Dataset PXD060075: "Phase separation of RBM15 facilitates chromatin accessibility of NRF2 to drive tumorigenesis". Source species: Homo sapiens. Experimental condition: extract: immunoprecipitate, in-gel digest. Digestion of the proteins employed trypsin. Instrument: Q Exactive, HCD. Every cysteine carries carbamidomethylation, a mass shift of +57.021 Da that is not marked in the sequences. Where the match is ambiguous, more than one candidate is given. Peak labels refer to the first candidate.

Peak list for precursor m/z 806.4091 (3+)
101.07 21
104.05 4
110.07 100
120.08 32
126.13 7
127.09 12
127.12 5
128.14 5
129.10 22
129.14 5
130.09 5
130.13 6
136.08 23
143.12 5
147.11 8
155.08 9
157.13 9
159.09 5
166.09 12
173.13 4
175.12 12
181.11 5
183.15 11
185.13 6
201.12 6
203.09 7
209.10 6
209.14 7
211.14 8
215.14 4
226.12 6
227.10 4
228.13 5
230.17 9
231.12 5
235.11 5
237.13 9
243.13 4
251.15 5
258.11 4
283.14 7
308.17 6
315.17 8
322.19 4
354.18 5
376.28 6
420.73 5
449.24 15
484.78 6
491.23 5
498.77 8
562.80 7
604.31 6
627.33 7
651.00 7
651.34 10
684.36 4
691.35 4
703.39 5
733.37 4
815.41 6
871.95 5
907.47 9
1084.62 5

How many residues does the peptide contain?
Residues: 22.

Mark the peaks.
y1 (166.09), b2 (155.08), b3 (283.14), b4 (354.18), b5 (491.23), b7 (703.39), b8²⁺ (420.73), b9²⁺ (449.24), b10²⁺ (498.77), b11²⁺ (562.80), b12²⁺ (627.33), b13²⁺ (691.35), b15²⁺ (815.41), b16²⁺ (871.95), b17²⁺ (907.47), a2 (127.09), IA-CO internal (157.13), AH-CO internal (181.11), IA internal (185.13), MA internal (203.09), AH internal (209.10), PQ internal (226.12), VQ internal (228.13), VM internal (231.12), HL internal (251.15), QE internal (258.11), AHV internal (308.17), AHL internal (322.19), immonium Q (101.07), immonium M (104.05), immonium H (110.07), immonium F (120.08)

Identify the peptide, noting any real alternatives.
GPQAHLVHGVQEQTFIAHVMAF (0.99)

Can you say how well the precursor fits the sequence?
The error is -2.3 ppm relative to the theoretical m/z of 806.4109.